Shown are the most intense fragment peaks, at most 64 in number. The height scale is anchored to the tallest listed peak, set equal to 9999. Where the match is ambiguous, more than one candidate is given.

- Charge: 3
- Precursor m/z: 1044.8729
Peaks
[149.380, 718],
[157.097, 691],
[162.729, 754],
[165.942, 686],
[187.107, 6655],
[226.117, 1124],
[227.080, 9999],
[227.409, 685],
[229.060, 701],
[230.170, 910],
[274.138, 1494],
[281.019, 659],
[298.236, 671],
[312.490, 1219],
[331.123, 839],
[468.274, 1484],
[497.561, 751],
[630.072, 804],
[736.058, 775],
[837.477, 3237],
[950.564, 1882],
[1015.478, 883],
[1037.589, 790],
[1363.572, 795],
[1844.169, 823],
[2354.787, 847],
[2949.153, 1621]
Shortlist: {"[TMTpro]-YQLQISDSDGANPQVALTSNEPIISPA": 0.60, "other": 0.40}
Labelled peaks:
| m/z | ion |
|---|---|
| 187.107 | y2 |
| 274.138 | y3 |
| 331.123 | int SNE |
| 468.274 | b1 |
| 837.477 | b4 |
| 950.564 | b5 |
| 1037.589 | b6 |

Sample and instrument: Protein digestion was performed with trypsin. Mass spectrometer: Orbitrap Exploris 480. The peak lists were processed by MaxQuant, which moves fragments of known charge to their 1+ m/z.